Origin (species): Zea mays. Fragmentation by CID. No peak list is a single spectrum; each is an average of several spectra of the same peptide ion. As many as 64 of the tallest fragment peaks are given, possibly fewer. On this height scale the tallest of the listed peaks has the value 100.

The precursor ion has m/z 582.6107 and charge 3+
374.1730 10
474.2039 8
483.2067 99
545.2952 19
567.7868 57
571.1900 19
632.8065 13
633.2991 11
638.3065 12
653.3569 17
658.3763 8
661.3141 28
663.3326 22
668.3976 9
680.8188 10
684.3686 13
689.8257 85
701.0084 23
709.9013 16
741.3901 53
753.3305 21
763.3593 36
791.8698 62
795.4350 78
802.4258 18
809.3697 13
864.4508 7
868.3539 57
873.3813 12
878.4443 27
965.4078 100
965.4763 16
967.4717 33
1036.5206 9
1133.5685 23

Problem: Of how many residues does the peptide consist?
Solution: 17 residues long.

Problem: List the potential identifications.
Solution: {"YGFGGMPASHGTSLAHR": "99%"}

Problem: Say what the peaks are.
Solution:
689.8257 → y14²⁺
791.8698 → y16²⁺
868.3539 → b9
741.3901 → y7
763.3593 → y15²⁺
661.3141 → y13²⁺
878.4443 → y8
1133.5685 → y11
965.4763 → y9
632.8065 → y12²⁺
684.3686 → y6
633.2991 → y12²⁺ isotope
680.8188 → y14-H2O²⁺
1036.5206 → y10

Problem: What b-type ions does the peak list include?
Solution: b9.